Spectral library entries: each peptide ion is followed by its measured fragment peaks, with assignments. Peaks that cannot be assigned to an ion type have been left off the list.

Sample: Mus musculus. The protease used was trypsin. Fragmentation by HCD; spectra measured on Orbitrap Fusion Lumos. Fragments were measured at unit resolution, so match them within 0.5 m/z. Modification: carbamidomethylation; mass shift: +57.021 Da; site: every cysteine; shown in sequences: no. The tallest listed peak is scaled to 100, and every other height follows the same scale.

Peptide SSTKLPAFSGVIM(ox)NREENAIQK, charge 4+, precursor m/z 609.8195
mz:960.78 int:14 [y17++]
mz:876.68 int:20 [y15++]
mz:867.61 int:8 [y15-H2O++]
mz:833.38 int:8 [b8+ M+1]
mz:832.40 int:18 [b8+]
mz:803.10 int:100 [y14++]
mz:759.53 int:84 [y13++]
mz:731.10 int:25 [y12++]
mz:686.31 int:22 [b7+ M+1]
mz:685.32 int:47 [b7+]
mz:681.47 int:67 [y11++]
mz:624.95 int:21 [y10++]
mz:605.56 int:25 [precursor-H2O++++]
mz:584.63 int:7 [y15+++]
mz:573.33 int:11 [y5+]
mz:551.33 int:8 [y9++]
mz:517.28 int:19 [b5+]
mz:487.77 int:9 [y12+++]
mz:343.26 int:8 [b7++]
mz:275.22 int:12 [y2+]
mz:258.14 int:11 [y2-NH3+ or b3-H2O+]
mz:175.10 int:10 [b2+]
mz:147.18 int:24 [y1+]
mz:129.08 int:27 [y1-H2O+]
mz:120.12 int:71 [imm. F]
How sure: confident

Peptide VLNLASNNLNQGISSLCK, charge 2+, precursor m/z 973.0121
mz:1506.69 int:8 [y14+ M+1]
mz:1505.66 int:7 [y14+]
mz:1434.67 int:16 [y13+]
mz:1233.58 int:6 [y11+]
mz:1007.35 int:11 [y9+ M+1]
mz:1006.37 int:19 [y9+]
mz:989.37 int:9 [y9-NH3+]
mz:939.50 int:9 [b9+]
mz:893.38 int:6 [y8+ M+1]
mz:892.46 int:20 [y8+]
mz:876.26 int:7 [y8-NH3+ M+1]
mz:875.41 int:20 [y8-NH3+]
mz:809.29 int:10 [b8-NH3+]
mz:765.28 int:18 [y7+ M+1]
mz:764.38 int:56 [y7+]
mz:747.41 int:8 [y7-NH3+]
mz:707.37 int:13 [y6+]
mz:695.27 int:7 [b7-NH3+]
mz:595.14 int:17 [y5+ M+1]
mz:594.26 int:67 [y5+]
mz:576.19 int:6 [y5-H2O+]
mz:511.25 int:17 [b5+]
mz:508.19 int:7 [y4+ M+1]
mz:507.26 int:29 [y4+]
mz:483.24 int:13 [a5+]
mz:440.23 int:28 [b4+]
mz:420.16 int:18 [y3+]
mz:412.28 int:35 [a4+]
mz:327.18 int:100 [b3+]
mz:307.18 int:49 [y2+]
mz:299.12 int:23 [a3+]
mz:289.12 int:9 [y2-H2O+]
mz:213.11 int:29 [b2+]
mz:185.17 int:29 [a2+]
mz:147.09 int:21 [y1+]
mz:129.05 int:11 [y1-H2O+]
How sure: confident

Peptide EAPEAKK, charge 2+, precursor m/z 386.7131
mz:573.22 int:16 [y5+ M+1]
mz:572.29 int:56 [y5+]
mz:475.33 int:25 [y4+]
mz:457.26 int:11 [y4-H2O+]
mz:346.20 int:27 [y3+]
mz:286.87 int:100 [y5++]
mz:280.16 int:11 [b3-H2O+]
mz:275.19 int:18 [y2+]
mz:258.16 int:9 [y2-NH3+]
mz:201.09 int:10 [b2+]
mz:183.09 int:17 [b2-H2O+]
mz:173.11 int:34 [a2+]
mz:147.10 int:20 [y1+]
mz:129.08 int:67 [y1-H2O+]
How sure: confident

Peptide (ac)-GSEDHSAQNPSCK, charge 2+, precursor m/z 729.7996
mz:969.30 int:30 [b9+ M+1]
mz:968.33 int:42 [b9+]
mz:892.38 int:14 [y8+ M+1]
mz:891.35 int:57 [y8+]
mz:855.23 int:21 [b8+ M+1]
mz:854.21 int:42 [b8+]
mz:804.33 int:30 [y7+]
mz:726.19 int:30 [b7+]
mz:720.58 int:61 [precursor-H2O++]
mz:709.09 int:15 [b7-H2O+ M+1]
mz:708.18 int:28 [b7-H2O+]
mz:655.12 int:31 [b6+]
mz:605.19 int:29 [y5+]
mz:568.14 int:53 [b5+]
mz:540.22 int:22 [a5+]
mz:514.88 int:51 [y9++]
mz:492.22 int:15 [y4+ M+1]
mz:491.18 int:100 [y4+]
mz:394.08 int:20 [y3+]
mz:307.25 int:49 [y2+]
mz:147.07 int:31 [y1+]
mz:110.10 int:36 [imm. H]
How sure: confident